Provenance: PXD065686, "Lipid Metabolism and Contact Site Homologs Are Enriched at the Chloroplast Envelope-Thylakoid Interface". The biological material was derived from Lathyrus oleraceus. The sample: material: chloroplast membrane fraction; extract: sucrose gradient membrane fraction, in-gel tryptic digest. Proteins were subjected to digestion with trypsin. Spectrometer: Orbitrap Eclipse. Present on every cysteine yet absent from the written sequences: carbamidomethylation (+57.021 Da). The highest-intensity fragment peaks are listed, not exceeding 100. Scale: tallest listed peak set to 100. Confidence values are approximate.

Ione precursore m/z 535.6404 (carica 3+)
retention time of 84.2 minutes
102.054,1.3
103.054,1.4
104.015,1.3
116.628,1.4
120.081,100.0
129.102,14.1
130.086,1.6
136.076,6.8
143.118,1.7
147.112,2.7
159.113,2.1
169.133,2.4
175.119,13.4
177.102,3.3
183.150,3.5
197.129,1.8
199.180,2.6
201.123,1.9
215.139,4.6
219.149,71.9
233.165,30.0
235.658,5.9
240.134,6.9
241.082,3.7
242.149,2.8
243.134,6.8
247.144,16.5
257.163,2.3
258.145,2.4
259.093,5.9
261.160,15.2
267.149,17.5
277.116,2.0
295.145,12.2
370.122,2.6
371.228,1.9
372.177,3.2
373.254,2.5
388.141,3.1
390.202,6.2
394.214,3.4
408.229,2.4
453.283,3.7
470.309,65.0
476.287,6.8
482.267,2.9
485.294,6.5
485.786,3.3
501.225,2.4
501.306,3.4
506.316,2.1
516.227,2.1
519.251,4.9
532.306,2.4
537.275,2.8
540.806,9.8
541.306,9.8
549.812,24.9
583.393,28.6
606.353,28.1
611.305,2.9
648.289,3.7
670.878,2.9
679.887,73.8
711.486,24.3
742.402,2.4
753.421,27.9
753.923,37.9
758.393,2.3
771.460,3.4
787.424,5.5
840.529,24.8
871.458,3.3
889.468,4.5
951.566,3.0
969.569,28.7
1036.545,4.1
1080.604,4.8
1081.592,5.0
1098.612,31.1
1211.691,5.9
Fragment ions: 175.119: y1 +R | 373.254: y3 +VV | 470.309: y4 +P | 235.658: y4²⁺ | 583.393: y5 +L | 711.486: y6 +K | 840.529: y7 +E | 969.569: y8 +E | 485.294: y8²⁺ | 1098.612: y9 +E | 549.812: y9²⁺ | 1211.691: y10 +L | 606.353: y10²⁺ | 679.887: y11²⁺ +F | 753.421: y12²⁺ +F | 247.144: b2 +VF | 394.214: b3 +F | 257.163: y2-NH3 | 453.283: y4-NH3 | 951.566: y8-H2O | 476.287: y8-H2O²⁺ | 1080.604: y9-H2O | 1081.592: y9-NH3 | 540.806: y9-H2O²⁺ | 670.878: y11-H2O²⁺ | 219.149: a2 | 169.133: int(PV-CO) | 197.129: int(PV) | 215.139: int(LE-CO) | 233.165: int(FL-CO) | 240.134: int(EK-H2O) | 241.082: int(EE-H2O) | 243.134: int(LE) | 258.145: int(EK) | 259.093: int(EE) | 261.160: int(FL) | 267.149: int(FF-CO) | 295.145: int(FF) | 371.228: int(EKL) | 372.177: int(LEE) | 390.202: int(FLE) | 408.229: int(FFL) | 516.227: int(EEEK) | 537.275: int(FFLE) | 102.054: immonium E | 120.081: immonium F | 541.306: y9-H2O²⁺ isotope | 753.923: y12²⁺ isotope
Proposed sequence: VFFLEEEKLPVVR 0.99
Calculated monoisotopic mass: 1603.8974 Da
Mass error: +1.2 ppm
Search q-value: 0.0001
Species: Pisum sativum
Neutral mass: 1603.899 Da